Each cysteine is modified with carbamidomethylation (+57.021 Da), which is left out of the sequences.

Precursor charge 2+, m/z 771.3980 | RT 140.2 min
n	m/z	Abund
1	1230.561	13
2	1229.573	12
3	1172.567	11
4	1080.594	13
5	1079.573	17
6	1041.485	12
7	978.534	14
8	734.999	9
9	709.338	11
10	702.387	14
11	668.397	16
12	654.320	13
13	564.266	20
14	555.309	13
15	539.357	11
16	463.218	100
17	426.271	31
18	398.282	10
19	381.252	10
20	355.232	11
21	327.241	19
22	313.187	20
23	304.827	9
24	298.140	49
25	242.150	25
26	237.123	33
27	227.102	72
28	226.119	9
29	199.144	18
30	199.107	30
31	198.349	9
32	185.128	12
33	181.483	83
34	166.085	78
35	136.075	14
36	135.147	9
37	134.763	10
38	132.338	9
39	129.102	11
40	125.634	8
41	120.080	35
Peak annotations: 166.085 (y1 +F), 237.123 (y2 +A), 463.218 (y4 +PE), 564.266 (y5 +T), 242.150 (b3 +AGL), 355.232 (b4 +L), 426.271 (b5 +A), 539.357 (b6 +L), 668.397 (b7 +E), 978.534 (b9 +FY), 1079.573 (b10 +T), 327.241 (a4), 185.128 (internal LA), 199.107 (internal TP), 227.102 (internal PE), 298.140 (internal PEA), 120.080 (F immonium), 136.075 (Y immonium)
Peptide call: AGLLALEFYTPEAF, 0.99
Modified residues: none
Elemental formula: C75H108N14O21
Precursor mass error: +0.1 ppm
Intensity explained: 63%
Backbone bonds with an ion: 9 of 13
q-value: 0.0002
From protein: Dipeptidyl peptidase 3 (DPP3, Q9NY33)
Residues: 549-562
Organism: Homo sapiens
Termini: one end was not made by the enzyme
Residues whose order the peaks leave open: A1-L3, F8-Y9, P11-E12

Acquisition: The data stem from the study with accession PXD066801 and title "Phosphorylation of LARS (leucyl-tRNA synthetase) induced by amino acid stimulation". organism=Homo sapiens. Experimental condition: strain: HEK293T; material: cells; genotype: overexpression of FLAG-tagged LARS; extract: anti-FLAG affinity purification, in-gel digest of LARS band. Proteolysis was carried out with trypsin. Run on Orbitrap Eclipse.